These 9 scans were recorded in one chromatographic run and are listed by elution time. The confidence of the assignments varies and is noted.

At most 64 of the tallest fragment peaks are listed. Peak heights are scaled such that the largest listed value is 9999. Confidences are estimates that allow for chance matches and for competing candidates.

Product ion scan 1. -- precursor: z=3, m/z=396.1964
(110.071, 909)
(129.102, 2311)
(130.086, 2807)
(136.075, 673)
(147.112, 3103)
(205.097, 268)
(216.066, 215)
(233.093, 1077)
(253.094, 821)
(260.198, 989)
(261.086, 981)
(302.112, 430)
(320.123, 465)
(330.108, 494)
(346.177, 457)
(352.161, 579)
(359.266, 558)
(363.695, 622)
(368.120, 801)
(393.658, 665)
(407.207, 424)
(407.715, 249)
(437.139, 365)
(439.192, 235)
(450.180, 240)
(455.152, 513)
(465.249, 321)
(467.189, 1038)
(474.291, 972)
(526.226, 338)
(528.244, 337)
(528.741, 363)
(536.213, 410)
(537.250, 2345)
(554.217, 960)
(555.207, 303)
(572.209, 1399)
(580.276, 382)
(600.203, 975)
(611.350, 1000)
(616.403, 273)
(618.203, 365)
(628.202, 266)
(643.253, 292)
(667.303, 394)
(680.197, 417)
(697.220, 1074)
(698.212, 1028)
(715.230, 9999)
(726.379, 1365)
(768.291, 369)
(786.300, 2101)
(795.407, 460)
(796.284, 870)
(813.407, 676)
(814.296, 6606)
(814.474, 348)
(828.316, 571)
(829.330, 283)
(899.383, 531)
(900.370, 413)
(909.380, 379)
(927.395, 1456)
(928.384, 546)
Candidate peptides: {"LN(-nh3)YSDHDVIK": 0.75}
Fragment matches:
110.071: Imm-H
129.102: y1-H2O
130.086: y1-NH3
136.075: Imm-Y
147.112: y1
260.198: y2
346.177: a3
352.161: internal-HDV
359.266: y3
363.695: y6++
368.120: internal-DHD
407.207: y7++
455.152: internal-SDHD
465.249: internal-HDVI
467.189: internal-DHDV
474.291: y4
528.244: y9-H2O++
528.741: y9-NH3++
537.250: y9++
611.350: y5
726.379: y6
795.407: y7-H2O
813.407: y7
828.316: b7
909.380: b8-H2O
927.395: b8

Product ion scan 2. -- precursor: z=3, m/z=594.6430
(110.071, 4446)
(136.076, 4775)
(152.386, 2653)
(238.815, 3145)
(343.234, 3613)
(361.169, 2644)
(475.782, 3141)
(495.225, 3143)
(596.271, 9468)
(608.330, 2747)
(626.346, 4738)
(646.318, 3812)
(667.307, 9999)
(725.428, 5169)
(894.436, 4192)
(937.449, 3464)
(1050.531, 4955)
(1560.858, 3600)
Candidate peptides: {"KLTPGEVYNLATC(pam)SSK": 0.40}
Fragment matches:
136.076: Imm-Y
343.234: b3
495.225: y4
596.271: y5
626.346: b6
667.307: y6
725.428: b7
894.436: y8

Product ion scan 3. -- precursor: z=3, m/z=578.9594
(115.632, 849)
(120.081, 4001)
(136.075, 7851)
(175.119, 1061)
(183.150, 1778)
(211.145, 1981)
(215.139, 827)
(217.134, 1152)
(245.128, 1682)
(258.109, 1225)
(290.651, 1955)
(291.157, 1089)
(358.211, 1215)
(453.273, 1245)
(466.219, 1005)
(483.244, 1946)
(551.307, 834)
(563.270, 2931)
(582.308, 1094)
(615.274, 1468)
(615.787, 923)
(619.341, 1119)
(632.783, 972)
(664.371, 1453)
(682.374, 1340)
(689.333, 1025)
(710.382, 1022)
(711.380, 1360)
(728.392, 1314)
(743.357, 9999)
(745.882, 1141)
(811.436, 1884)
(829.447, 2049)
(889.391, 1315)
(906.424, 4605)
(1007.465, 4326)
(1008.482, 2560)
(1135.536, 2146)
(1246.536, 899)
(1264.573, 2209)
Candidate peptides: {"FPLIEQTYYPNH(cam)R": 0.75}
Fragment matches:
120.081: Imm-F
136.075: Imm-Y
175.119: y1
183.150: internal-PL-CO
211.145: internal-PL
217.134: a2
245.128: b2
258.109: internal-EQ
290.651: y4++
358.211: b3
453.273: internal-PLIE
466.219: y3-NH3
483.244: y3
563.270: y4-NH3
632.783: y9++
682.374: internal-PLIEQT
689.333: y10++
710.382: b6-H2O
711.380: b6-NH3
728.392: b6
743.357: y5
745.882: y11++
811.436: b7-H2O
829.447: b7
889.391: y6-NH3
906.424: y6
1007.465: y7
1135.536: y8
1264.573: y9

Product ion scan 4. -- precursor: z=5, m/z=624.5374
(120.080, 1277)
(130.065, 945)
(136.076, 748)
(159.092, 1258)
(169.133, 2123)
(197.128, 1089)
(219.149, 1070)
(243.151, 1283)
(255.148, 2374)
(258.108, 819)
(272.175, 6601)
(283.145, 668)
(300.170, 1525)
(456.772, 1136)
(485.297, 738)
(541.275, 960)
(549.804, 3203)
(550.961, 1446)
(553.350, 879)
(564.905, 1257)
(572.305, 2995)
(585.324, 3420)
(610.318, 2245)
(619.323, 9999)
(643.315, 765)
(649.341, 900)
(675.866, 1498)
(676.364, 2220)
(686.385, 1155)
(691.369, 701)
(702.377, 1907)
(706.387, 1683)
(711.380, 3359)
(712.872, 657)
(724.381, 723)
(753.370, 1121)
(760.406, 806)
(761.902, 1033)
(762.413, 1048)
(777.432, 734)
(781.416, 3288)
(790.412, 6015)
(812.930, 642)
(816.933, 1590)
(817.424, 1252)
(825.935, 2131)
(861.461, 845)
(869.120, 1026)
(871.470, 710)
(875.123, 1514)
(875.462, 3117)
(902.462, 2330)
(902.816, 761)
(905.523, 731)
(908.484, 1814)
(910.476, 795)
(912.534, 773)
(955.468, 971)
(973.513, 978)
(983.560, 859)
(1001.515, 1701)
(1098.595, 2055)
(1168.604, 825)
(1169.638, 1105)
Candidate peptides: {"WLPVSLRPVYADAAGTALP(ox)AARPEDGRPR": 0.20, "WLPVSLRPVYADAAGTALPAARP(ox)EDGRPR": 0.20}
Too few site-determining ions to place the modification firmly.
Fragment matches, assuming the first:
136.076: Imm-Y
159.092: Imm-W
169.133: internal-PV-CO
197.128: internal-PV
243.151: y4++
255.148: y2-NH3
258.108: internal-ADA
272.175: y2
300.170: b2
485.297: y4
550.961: y16+++
553.350: internal-PVSLR
610.318: y11-H2O++
619.323: y11++
675.866: y12++
676.364: y12++ 13C
702.377: y13-H2O++
711.380: y13++
761.902: y14++
781.416: y15-H2O++
790.412: y15++
816.933: y16-H2O++
817.424: y16-NH3++
825.935: y16++
861.461: y17++
875.123: y25+++
875.462: y25+++ 13C

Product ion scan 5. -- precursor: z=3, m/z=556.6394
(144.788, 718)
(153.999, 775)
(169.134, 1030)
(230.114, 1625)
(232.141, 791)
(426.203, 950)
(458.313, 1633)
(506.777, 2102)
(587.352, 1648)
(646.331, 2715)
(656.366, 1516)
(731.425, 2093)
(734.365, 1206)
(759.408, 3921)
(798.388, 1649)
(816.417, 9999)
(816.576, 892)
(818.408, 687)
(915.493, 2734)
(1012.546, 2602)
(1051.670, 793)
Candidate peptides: {"TGAIVDVPVGD(cam)ELLGR": 0.70}
Fragment matches:
230.114: b3
232.141: y2
426.203: internal-PVGD(cam)
458.313: y4
506.777: y9++
587.352: y5
656.366: b7
759.408: y6
816.417: y7
915.493: y8
1012.546: y9

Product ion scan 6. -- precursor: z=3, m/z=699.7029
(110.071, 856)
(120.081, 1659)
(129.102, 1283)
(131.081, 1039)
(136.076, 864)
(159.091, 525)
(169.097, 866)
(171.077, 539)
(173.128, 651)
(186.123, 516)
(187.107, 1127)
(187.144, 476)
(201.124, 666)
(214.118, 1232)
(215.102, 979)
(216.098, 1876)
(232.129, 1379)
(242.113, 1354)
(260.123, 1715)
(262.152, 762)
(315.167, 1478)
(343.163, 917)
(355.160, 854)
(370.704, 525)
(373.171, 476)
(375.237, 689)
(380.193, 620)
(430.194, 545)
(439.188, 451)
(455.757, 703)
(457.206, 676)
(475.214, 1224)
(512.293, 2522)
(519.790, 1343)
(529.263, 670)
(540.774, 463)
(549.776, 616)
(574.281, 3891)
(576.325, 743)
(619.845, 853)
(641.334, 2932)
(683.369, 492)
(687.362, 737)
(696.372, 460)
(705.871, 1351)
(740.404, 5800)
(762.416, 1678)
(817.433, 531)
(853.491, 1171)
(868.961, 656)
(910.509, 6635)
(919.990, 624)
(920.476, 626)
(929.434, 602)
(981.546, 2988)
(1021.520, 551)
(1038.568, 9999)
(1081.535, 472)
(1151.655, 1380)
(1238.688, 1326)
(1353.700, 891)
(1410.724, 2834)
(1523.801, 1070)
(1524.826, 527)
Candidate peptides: {"(cam)-TTTNVLGDSLGAGIVEHLSR": 0.75}
Fragment matches:
110.071: Imm-H
131.081: a1
173.128: internal-SL-CO
186.123: internal-NV-CO
201.124: internal-SL
214.118: internal-NV
216.098: internal-TN
232.129: a2
242.113: b2-H2O
260.123: b2
262.152: y2
315.167: internal-TNV
343.163: b3-H2O
370.704: y6++
373.171: internal-LGDS
375.237: y3
380.193: internal-EHL
455.757: y8++
457.206: b4-H2O
475.214: b4
512.293: y4
519.790: y10++
574.281: b5
576.325: y11++
619.845: y12++
641.334: y5
687.362: b6
705.871: y14++
740.404: y6
762.416: y15++
853.491: y7
868.961: y17++
910.509: y8
929.434: b9-NH3
981.546: y9
1038.568: y10
1151.655: y11
1238.688: y12
1353.700: y13
1410.724: y14
1523.801: y15

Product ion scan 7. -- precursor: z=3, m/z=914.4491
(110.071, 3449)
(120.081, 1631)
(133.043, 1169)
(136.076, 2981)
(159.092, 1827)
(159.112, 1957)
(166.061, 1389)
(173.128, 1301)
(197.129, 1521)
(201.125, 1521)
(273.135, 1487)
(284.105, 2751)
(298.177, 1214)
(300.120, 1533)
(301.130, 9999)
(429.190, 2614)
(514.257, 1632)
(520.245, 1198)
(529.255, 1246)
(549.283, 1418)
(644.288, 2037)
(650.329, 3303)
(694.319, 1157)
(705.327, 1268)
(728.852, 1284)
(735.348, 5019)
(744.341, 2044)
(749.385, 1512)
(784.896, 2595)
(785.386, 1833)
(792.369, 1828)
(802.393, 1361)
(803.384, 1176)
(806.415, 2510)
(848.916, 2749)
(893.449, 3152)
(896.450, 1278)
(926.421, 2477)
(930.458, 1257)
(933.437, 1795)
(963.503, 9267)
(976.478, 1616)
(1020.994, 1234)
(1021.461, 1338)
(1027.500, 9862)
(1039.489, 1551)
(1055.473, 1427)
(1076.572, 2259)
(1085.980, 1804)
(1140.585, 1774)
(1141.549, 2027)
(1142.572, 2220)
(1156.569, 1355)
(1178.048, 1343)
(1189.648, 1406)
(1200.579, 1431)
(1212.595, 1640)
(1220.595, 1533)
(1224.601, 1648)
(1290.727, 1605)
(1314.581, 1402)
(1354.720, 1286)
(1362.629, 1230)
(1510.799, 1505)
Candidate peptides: {"YHQYIVEC(cam)HGVTLLPQFLGM(ox)YR as its M+1 isotope": 0.99}
Order taken from the database: Y1-H2, Y4-I5, V6-E7, C8-H9, F17-R22
Fragment matches:
110.071: Imm-H
120.081: Imm-F
133.043: Imm-C(cam)
136.076: Imm-Y
173.128: internal-VT-CO
201.125: internal-VT
273.135: a2
301.130: b2
429.190: b3
514.257: y8++
644.288: b10++
705.327: b5
735.348: b12-H2O++
744.341: b12++
792.369: b13-NH3++
802.393: y6
848.916: b14-NH3++
930.458: y7
933.437: b7
963.503: y8-CH4SO
1027.500: y8
1140.585: y9
1156.569: y19++
1220.595: y20++
1290.727: y11-CH4SO
1354.720: y11
1510.799: y13

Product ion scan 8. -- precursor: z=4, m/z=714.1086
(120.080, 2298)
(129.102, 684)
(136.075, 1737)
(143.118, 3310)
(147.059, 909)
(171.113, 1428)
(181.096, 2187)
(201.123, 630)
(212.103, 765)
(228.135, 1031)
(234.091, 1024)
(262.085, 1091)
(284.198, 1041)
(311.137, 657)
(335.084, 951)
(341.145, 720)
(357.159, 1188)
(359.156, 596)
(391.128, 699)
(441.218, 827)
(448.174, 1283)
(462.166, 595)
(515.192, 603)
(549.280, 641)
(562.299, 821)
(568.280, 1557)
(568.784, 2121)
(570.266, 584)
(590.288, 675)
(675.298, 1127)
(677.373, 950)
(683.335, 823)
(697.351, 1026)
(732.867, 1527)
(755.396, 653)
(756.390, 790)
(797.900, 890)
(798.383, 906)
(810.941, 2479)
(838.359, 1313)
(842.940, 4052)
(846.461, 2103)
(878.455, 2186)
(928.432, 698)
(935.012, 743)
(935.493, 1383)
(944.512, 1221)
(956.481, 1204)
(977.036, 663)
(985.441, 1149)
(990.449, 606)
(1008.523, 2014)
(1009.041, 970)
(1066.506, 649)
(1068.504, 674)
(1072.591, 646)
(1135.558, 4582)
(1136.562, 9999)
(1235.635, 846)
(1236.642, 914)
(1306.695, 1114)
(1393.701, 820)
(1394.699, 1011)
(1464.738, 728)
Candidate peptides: {"VQC(pam)C(cam)LYFIAPSGHGLKPLDIEFM(ox)K": 0.75}
Fragment matches:
120.080: Imm-F
129.102: y1-H2O
136.075: Imm-Y
228.135: b2
441.218: y3
549.280: internal-PSGHGL
562.299: y15+++
570.266: y4
675.298: b5
683.335: y5
798.383: y6
810.941: y15-CH4SO++
838.359: b6
842.940: y15++
846.461: y16-CH4SO++
878.455: y16++
935.012: y17++
944.512: y8-CH4SO
985.441: b7
1008.523: y8
1306.695: y11

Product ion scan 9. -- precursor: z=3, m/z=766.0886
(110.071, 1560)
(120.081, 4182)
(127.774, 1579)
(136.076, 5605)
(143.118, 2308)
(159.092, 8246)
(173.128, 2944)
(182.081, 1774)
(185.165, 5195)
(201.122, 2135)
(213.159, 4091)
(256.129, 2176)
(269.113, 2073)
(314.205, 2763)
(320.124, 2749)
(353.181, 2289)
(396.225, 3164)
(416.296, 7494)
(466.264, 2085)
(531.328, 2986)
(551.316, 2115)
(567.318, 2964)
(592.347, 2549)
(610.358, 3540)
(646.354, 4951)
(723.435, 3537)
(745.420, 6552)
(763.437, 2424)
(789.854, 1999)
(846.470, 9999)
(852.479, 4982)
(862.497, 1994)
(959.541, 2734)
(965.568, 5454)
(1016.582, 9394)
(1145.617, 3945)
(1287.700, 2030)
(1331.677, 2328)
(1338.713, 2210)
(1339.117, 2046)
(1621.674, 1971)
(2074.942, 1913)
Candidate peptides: {"KN(-nh3)GLTLIELWEGLTVDDIRK": 0.70}
Fragment matches:
159.092: Imm-W
173.128: internal-TV-CO
201.122: internal-TV
314.205: internal-LTV
396.225: b4
416.296: y3
531.328: y4
567.318: b10-H2O++
592.347: b6-H2O
610.358: b6
646.354: y5
723.435: b7
745.420: y6
846.470: y7
852.479: b8
959.541: y8
965.568: b9
1016.582: y9
1145.617: y10
1331.677: y11

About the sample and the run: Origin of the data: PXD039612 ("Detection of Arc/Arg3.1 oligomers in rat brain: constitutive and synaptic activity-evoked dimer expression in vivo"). Species of origin: Rattus norvegicus. The study asks whether Arc/Arg3.1 forms oligomers in mammalian brain, using in situ crosslinking, Arc immunoprecipitation and SDS-PAGE. Gel bands matching Arc monomer, dimer or oligomer sizes were excised and analysed by LC-MS/MS to confirm Arc in them. Dentate gyrus tissue after LTP induction in rats was compared with contralateral control tissue by immunoblotting. Protease used: trypsin. Fragment spectra were generated by HCD and measured on Orbitrap Exploris 480.